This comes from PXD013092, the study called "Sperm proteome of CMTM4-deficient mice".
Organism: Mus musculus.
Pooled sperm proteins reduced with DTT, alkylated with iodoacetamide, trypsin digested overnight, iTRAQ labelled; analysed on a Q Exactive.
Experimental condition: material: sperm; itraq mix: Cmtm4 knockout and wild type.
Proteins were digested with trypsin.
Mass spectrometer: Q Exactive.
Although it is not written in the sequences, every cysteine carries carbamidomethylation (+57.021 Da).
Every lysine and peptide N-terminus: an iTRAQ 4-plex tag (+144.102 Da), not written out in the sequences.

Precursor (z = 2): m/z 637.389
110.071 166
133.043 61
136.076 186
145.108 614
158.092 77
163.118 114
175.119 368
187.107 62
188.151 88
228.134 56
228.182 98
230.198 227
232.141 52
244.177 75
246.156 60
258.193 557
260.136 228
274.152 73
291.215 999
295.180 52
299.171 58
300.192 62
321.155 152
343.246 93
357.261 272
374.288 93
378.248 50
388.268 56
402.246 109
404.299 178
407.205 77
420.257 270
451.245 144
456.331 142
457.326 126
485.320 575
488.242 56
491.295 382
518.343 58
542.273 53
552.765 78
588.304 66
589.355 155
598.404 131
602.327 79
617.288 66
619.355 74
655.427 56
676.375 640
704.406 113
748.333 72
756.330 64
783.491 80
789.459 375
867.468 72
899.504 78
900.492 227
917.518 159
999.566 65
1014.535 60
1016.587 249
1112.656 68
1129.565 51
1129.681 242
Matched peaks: [(291.215, "y1 +K"), (420.257, "y2 +E"), (491.295, "y3 +A"), (619.355, "y4 +Q"), (676.375, "y5 +G"), (789.459, "y6 +L"), (917.518, "y7 +Q"), (1016.587, "y8 +V"), (258.193, "b1 +L"), (357.261, "b2 +V"), (485.320, "b3 +Q"), (598.404, "b4 +L"), (655.427, "b5 +G"), (783.491, "b6 +Q"), (402.246, "y2-H2O"), (602.327, "y4-NH3"), (899.504, "y7-H2O"), (900.492, "y7-NH3"), (999.566, "y8-NH3"), (230.198, "a1"), (457.326, "a3"), (228.134, "int(VQ)"), (299.171, "int(QLG)"), (145.108, "whole tag")]
Candidate sequences:
- LVQLGQAEK | 0.99
PTMs: only the fixed ones | Calculated mass: 1272.7645 Da | Intensity explained: 61% | Bonds covered: 8 of 8 | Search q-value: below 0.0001 | Protein match: Ubiquinone biosynthesis protein COQ9, mitochondrial (Coq9, Q8K1Z0) | Protein positions: 162-170